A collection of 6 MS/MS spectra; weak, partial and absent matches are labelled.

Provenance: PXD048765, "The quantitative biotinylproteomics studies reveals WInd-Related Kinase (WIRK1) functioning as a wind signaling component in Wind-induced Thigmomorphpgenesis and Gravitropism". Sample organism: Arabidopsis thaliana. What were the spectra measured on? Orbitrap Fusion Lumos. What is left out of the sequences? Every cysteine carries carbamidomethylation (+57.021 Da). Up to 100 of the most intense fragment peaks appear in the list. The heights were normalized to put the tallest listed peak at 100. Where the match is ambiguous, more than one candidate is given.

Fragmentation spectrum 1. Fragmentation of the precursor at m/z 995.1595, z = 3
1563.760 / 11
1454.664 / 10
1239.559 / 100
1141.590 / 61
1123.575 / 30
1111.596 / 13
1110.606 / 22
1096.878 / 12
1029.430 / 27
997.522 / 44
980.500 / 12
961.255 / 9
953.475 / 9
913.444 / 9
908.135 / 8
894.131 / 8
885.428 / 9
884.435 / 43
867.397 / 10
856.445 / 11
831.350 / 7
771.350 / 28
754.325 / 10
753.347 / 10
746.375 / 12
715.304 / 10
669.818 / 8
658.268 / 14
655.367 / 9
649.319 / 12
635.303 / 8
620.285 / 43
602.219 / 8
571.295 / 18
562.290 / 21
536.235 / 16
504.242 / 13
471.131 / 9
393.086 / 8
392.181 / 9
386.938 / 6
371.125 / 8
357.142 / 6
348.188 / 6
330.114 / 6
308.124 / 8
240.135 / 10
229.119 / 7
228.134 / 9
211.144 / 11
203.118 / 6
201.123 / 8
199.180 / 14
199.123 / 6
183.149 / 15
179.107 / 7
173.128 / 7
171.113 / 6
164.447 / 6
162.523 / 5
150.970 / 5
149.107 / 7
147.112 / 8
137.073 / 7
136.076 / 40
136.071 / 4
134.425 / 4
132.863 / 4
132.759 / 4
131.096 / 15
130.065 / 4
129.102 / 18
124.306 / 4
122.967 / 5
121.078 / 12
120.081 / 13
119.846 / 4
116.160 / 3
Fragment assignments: none
Leading candidate: unknown

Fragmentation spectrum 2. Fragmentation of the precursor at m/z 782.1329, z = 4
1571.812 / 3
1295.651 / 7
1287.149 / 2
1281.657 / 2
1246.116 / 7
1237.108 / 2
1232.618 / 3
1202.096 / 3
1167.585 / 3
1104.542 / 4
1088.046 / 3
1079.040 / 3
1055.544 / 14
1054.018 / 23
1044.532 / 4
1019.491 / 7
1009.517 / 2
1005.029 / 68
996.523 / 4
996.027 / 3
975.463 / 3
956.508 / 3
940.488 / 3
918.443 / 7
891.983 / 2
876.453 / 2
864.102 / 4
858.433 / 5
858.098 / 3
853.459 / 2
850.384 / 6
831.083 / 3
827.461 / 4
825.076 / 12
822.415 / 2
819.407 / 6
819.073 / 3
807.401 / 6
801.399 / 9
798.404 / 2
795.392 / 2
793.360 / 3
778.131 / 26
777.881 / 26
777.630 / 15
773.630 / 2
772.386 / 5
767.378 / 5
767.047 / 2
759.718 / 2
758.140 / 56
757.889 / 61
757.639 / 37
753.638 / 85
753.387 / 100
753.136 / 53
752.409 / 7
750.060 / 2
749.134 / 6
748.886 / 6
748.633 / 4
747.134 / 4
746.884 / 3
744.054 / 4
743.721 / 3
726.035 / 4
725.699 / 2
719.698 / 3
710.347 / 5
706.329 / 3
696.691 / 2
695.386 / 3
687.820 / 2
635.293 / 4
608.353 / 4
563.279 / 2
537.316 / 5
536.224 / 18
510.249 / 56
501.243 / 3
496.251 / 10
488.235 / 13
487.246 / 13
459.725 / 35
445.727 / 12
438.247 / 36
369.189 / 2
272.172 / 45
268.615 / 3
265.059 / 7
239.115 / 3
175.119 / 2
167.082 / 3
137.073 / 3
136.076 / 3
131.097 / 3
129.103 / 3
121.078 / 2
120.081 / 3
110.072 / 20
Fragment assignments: 175.12 is y1 | 272.17 is y2 | 536.22 is y4 | 268.62 is y4++ | 635.29 is y5 | 706.33 is y6 | 793.36 is y7 | 850.38 is y8 | 876.45 is y16++ | 1054.02 is y19++ | 1104.54 is y20++ | 563.28 is b4 | 710.35 is b5 | 918.44 is b7 | 459.73 is b7++ | 1019.49 is b8 | 510.25 is b8++ | 687.82 is b11++ | 822.42 is b13++ | 1044.53 is b17++ | 696.69 is b17+++ | 1088.05 is b18++ | 725.70 is b18+++ | 807.40 is b21+++ | 1246.12 is b22++ | 831.08 is b22+++ | 1295.65 is b23++ | 864.10 is b23+++ | 438.25 is y4-H3PO4 | 537.32 is y5-H3PO4 | 608.35 is y6-H3PO4 | 695.39 is y7-H3PO4 | 752.41 is y8-H3PO4 | 853.46 is y9-H3PO4 | 940.49 is y10-H3PO4 | 827.46 is y16-H3PO4++ | 891.98 is y17-H3PO4++ | 956.51 is y18-H3PO4++ | 1005.03 is y19-H3PO4++ | 1055.54 is y20-H3PO4++ | 120.08 is b2-NH3++ | 501.24 is b8-H2O++ | 1079.04 is b18-H2O++ | 1237.11 is b22-H2O++ | 1287.15 is b23-NH3++ | 757.64 is precursor-H3PO4++++ | 777.63 is precursor-H2O++++ | 777.88 is precursor-NH3++++ | 239.12 is internal HT | 265.06 is internal PS(ph) | 110.07 is imm. H | 136.08 is imm. Y | 726.04 is b18+++ isotope | 757.89 is precursor-H3PO4++++ isotope | 758.14 is precursor-H3PO4++++ 2nd isotope | 778.13 is precursor-NH3++++ isotope
Leading candidate: RVCFFAHTPEELRPLYASTGSAVPS(ph)PR (confidence 0.99)

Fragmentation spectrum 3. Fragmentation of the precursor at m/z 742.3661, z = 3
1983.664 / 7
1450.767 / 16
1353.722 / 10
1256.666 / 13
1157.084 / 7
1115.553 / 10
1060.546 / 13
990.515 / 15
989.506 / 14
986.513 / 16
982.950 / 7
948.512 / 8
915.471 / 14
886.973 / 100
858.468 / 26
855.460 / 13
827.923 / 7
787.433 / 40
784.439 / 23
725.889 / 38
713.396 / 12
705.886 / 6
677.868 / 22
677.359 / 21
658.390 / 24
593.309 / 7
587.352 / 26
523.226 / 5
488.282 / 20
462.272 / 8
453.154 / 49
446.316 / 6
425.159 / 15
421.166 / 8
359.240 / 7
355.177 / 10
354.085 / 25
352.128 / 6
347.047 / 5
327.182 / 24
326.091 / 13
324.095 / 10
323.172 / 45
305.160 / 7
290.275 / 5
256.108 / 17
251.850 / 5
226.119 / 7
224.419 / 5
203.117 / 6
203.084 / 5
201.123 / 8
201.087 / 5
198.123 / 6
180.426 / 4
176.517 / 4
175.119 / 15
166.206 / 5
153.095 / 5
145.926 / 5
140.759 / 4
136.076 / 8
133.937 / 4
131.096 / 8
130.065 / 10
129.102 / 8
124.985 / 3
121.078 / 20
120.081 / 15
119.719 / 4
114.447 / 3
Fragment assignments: 175.12 is y1 | 359.24 is y3 | 488.28 is y4 | 587.35 is y5 | 658.39 is y6 | 787.43 is y7 | 858.47 is y8 | 989.51 is y9 | 1060.55 is y10 | 1256.67 is y12 | 1353.72 is y13 | 677.36 is y13++ | 1450.77 is y14 | 725.89 is y14++ | 886.97 is y17++ | 354.09 is b2 | 453.15 is b3 | 256.11 is b2-H3PO4 | 355.18 is b3-H3PO4 | 326.09 is a2 | 425.16 is a3 | 198.12 is internal PQ-CO | 201.09 is internal AE | 203.08 is internal AM | 226.12 is internal PQ | 323.17 is internal PPQ | 462.27 is internal PPPVA | 593.31 is internal PPPVAM | 677.87 is y13++ isotope | 990.52 is y9 isotope
Leading candidate: S(ph)WVPPQPPPVAMAEAVEAIR (confidence 0.99)

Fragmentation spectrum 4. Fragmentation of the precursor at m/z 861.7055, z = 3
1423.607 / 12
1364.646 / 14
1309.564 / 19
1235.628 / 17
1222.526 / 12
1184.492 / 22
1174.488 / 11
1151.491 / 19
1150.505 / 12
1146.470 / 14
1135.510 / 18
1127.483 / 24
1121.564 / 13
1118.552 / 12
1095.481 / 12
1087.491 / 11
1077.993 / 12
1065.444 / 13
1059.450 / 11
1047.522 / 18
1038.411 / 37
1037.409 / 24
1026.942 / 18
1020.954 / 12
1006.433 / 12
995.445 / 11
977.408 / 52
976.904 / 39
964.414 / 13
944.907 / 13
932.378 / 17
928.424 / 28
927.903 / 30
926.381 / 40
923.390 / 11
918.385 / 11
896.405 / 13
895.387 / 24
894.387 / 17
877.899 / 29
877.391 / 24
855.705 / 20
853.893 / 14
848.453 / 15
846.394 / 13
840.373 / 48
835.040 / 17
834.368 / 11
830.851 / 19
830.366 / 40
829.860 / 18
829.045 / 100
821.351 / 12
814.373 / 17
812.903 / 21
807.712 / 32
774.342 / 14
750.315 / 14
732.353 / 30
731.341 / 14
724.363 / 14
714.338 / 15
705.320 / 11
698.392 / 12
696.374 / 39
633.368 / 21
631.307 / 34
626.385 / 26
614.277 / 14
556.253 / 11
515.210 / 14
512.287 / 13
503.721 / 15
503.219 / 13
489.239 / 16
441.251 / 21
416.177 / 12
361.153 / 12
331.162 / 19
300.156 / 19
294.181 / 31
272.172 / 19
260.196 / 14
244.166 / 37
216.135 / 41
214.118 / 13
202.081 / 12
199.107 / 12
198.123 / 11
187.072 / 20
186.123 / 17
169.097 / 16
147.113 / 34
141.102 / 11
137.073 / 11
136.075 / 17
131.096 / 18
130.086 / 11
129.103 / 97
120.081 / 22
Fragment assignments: 147.11 is y1 | 294.18 is y2 | 441.25 is y3 | 512.29 is y4 | 696.37 is y6 | 705.32 is y12++ | 926.38 is y16++ | 976.90 is y17++ | 1184.49 is y21++ | 216.14 is b2 | 331.16 is b3 | 631.31 is b6 | 732.35 is b7 | 1059.45 is b10 | 1174.49 is b11 | 129.10 is y1-H2O | 130.09 is y1-NH3 | 877.39 is y16-H3PO4++ | 894.39 is y16-CH4SO++ | 944.91 is y17-CH4SO++ | 1077.99 is y20-H3PO4++ | 1135.51 is y21-H3PO4++ | 198.12 is b2-H2O | 199.11 is b2-NH3 | 515.21 is b5-NH3 | 614.28 is b6-NH3 | 714.34 is b7-H2O | 895.39 is b17-H3PO4++ | 829.05 is precursor-H3PO4+++ | 840.37 is precursor-CH4SO+++ | 855.71 is precursor-H2O+++ | 416.18 is internal DSNV | 120.08 is imm. F | 877.90 is y16-H3PO4++ isotope | 977.41 is y17++ isotope
Leading candidate: SKDSNVTPDDDVSGM(ox)RS(ph)PSAFFK (confidence 0.80) / SKDSNVTPDDDVS(ph)GM(ox)RSPSAFFK (confidence 0.15)
The fragments leave the site open.

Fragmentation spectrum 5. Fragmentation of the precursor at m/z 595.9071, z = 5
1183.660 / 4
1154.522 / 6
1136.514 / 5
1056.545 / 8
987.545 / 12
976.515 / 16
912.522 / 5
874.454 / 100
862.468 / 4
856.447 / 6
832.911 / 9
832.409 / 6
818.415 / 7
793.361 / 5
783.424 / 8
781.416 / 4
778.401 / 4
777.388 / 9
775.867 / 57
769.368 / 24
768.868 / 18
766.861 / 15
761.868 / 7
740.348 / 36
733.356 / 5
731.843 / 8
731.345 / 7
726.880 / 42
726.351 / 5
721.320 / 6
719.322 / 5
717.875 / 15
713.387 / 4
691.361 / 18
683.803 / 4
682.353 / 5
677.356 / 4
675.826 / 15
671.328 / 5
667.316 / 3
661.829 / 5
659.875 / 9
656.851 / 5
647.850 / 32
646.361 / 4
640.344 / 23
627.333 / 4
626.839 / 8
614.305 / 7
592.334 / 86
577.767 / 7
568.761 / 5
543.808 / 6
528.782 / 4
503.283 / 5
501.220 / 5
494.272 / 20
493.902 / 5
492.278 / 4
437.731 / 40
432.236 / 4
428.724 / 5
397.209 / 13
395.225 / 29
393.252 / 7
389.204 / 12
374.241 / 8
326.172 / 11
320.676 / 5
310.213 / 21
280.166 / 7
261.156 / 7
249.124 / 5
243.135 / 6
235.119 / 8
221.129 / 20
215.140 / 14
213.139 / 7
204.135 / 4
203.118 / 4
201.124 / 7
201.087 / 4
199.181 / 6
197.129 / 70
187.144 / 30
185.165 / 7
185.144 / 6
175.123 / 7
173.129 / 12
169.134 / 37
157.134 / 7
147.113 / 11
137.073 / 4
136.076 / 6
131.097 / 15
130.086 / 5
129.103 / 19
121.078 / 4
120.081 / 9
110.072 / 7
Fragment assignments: 147.11 is y1 | 204.14 is y2 | 261.16 is y3 | 374.24 is y4 | 503.28 is y5 | 640.34 is y6 | 320.68 is y6++ | 389.20 is y7++ | 874.45 is y8 | 437.73 is y8++ | 987.55 is y9 | 494.27 is y9++ | 543.81 is y10++ | 1183.66 is y11 | 592.33 is y11++ | 395.23 is y11+++ | 656.85 is y12++ | 201.12 is b2 | 1154.52 is b10 | 577.77 is b10++ | 675.83 is b12++ | 740.35 is b13++ | 493.90 is b13+++ | 775.87 is b14++ | 832.41 is b15++ | 129.10 is y1-H2O | 130.09 is y1-NH3 | 856.45 is y8-H2O | 428.72 is y8-H2O++ | 647.85 is y12-H2O++ | 1056.55 is b10-H3PO4 | 1136.51 is b10-H2O | 528.78 is b10-H3PO4++ | 568.76 is b10-H2O++ | 626.84 is b12-H3PO4++ | 667.32 is b12-NH3++ | 691.36 is b13-H3PO4++ | 731.35 is b13-H2O++ | 726.88 is b14-H3PO4++ | 766.86 is b14-H2O++ | 783.42 is b15-H3PO4++ | 173.13 is a2 | 169.13 is internal PV-CO | 197.13 is internal PV | 201.09 is internal EA | 215.14 is internal IE-CO | 235.12 is internal PH | 243.14 is internal IE | 310.21 is internal PVI | 326.17 is internal PVE | 397.21 is internal PVEA | 501.22 is internal PHHE | 614.31 is internal PHHEL | 671.33 is internal PHHELG | 110.07 is imm. H | 136.08 is imm. Y | 627.33 is b12-H3PO4++ isotope | 731.84 is b13-H2O++ isotope | 832.91 is b15++ isotope
Leading candidate: LSSKLS(ph)GYHTPVEAIEPVIPHHELGGK (confidence 0.60) / LSS(ph)KLSGYHTPVEAIEPVIPHHELGGK (confidence 0.30) / LS(ph)SKLSGYHTPVEAIEPVIPHHELGGK (confidence 0.05)
The fragments leave the site open.

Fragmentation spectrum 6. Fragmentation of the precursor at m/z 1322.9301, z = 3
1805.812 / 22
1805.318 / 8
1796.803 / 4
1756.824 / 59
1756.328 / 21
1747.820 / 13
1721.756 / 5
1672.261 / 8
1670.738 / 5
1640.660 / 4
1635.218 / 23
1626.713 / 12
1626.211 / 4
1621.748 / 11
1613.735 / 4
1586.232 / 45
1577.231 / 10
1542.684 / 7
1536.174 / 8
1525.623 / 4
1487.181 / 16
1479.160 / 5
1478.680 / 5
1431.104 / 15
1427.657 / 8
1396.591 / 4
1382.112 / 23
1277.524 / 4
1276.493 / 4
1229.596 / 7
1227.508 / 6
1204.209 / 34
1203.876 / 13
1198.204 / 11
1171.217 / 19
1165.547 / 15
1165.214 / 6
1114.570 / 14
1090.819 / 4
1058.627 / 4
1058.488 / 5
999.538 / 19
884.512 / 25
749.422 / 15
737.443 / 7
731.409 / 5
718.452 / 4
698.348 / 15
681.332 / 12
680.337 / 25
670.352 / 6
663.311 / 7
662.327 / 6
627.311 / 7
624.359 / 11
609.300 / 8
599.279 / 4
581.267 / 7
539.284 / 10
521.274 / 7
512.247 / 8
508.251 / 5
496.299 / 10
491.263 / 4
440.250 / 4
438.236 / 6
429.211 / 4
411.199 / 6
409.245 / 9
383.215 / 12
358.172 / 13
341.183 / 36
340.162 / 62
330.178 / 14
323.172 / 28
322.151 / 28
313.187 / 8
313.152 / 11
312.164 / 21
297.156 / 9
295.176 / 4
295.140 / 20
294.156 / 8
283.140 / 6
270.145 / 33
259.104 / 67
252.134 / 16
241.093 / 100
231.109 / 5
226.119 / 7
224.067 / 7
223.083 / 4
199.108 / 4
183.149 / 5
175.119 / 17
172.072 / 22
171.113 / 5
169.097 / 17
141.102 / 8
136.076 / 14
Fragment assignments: 175.12 is y1 | 383.22 is y3 | 496.30 is y4 | 624.36 is y5 | 737.44 is y6 | 884.51 is y7 | 999.54 is y8 | 1114.57 is y9 | 1229.60 is y10 | 1396.59 is y11 | 1525.62 is y12 | 1640.66 is y13 | 1276.49 is y21++ | 1431.10 is y24++ | 1536.17 is y26++ | 1635.22 is y28++ | 1670.74 is y29++ | 1805.32 is y32++ | 172.07 is b2 | 259.10 is b3 | 358.17 is b4 | 627.31 is b7 | 698.35 is b8 | 491.26 is y8-H2O++ | 1427.66 is y12-H3PO4 | 1542.68 is y13-H3PO4 | 1227.51 is y21-H3PO4++ | 1382.11 is y24-H3PO4++ | 1487.18 is y26-H3PO4++ | 1586.23 is y28-H3PO4++ | 1626.21 is y28-H2O++ | 1626.71 is y28-NH3++ | 1621.75 is y29-H3PO4++ | 1756.33 is y32-H3PO4++ | 1796.80 is y32-NH3++ | 241.09 is b3-H2O | 340.16 is b4-H2O | 508.25 is b6-H2O | 609.30 is b7-H2O | 680.34 is b8-H2O | 231.11 is a3 | 330.18 is a4 | 670.35 is a8 | 141.10 is internal PA-CO | 169.10 is internal PA | 171.11 is internal PT-CO | 199.11 is internal PT | 252.13 is internal PAT-H2O | 270.15 is internal PAT | 313.19 is internal QLA | 341.18 is internal PATA | 409.25 is internal PTPI | 438.24 is internal PATAP | 539.28 is internal PATAPT | 681.33 is b8-H2O isotope | 1756.82 is y32-H3PO4++ isotope | 1805.81 is y32++ isotope
Leading candidate: GNSVPATAPTPIPLVSINHDDDDDES(ph)DDDFLQLAHR (confidence 0.99)